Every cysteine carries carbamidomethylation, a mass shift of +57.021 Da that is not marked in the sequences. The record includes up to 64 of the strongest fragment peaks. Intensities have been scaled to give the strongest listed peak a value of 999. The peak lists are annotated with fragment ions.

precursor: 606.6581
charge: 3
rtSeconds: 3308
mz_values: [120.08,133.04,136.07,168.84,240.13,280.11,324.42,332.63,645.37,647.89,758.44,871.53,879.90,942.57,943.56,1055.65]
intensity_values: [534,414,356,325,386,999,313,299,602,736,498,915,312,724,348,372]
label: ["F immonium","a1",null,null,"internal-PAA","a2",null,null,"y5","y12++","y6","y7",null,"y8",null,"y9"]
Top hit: CFDTPAALALIDNIKR 90%
PTMs: only the fixed ones
Theoretical neutral mass: 1816.9506 Da
Error: +1.1 ppm
Bond coverage: 6 of 15
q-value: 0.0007
Taxon: Caenorhabditis elegans
Neutral mass: 1816.952 Da
Residues the ladder does not order: C1-T4, P5-A7, D12-R16

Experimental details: This sample is of Caenorhabditis elegans origin. Conditions of this sample: material: embryos; treatment: heat stress (26 °C); extract: GFP-Trap immunoprecipitation. Proteins were subjected to digestion with trypsin. Acquisition details: instrument Orbitrap Exploris 480, fragmentation HCD.